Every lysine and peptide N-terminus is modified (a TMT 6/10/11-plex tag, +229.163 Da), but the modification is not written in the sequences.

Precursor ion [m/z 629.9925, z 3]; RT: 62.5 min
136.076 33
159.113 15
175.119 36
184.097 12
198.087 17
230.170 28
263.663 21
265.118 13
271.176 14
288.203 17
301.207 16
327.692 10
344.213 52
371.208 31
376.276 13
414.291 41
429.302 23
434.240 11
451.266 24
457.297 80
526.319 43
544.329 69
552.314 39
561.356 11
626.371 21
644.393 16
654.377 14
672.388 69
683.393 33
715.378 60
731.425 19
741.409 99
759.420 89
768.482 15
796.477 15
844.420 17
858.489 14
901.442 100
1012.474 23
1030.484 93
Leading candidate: NISQSVEGEYTYLR - confident
Modifications: only the fixed ones | Molecular formula: C80[13C]4H131N20[15N]O28 | Calculated mass: 1886.9577 Da | Bond coverage: 13 of 13 | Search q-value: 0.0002 | Source protein: FACT complex subunit spt16 (dre4, Q8IRG6) | Location: 562-575 | Organism: Drosophila melanogaster | Measured neutral mass: 1886.956 Da
Peak labels: y7 (901.442) | b5-H2O (741.409) | y8 (1030.484) | b5 (759.420) | b2 (457.297) | b3 (544.329) | b4 (672.388) | y5 (715.378) | b1 (344.213) | b3-H2O (526.319) | y4 (552.314) | y1 (175.119) | immonium Y (136.076) | whole tag (230.170) | y3 (451.266) | y8-H2O (1012.474) | a2 (429.302) | a5 (731.425) | y2 (288.203) | y6 (844.420) | a4 (644.393) | y2-NH3 (271.176) | b6 (858.489) | b4-H2O (654.377) | YT internal (265.118) | y3-NH3 (434.240)

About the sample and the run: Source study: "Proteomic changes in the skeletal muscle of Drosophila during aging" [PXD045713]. Material from Drosophila melanogaster was analysed. The sample: run type: fraction series; strain: w1118; material: thorax (skeletal muscle), male; mixed conditions: age 1 week and 8 weeks; fraction: 12. Digestion protease: trypsin. The peptide ions were fragmented by HCD; the mass spectrometer was Orbitrap Fusion.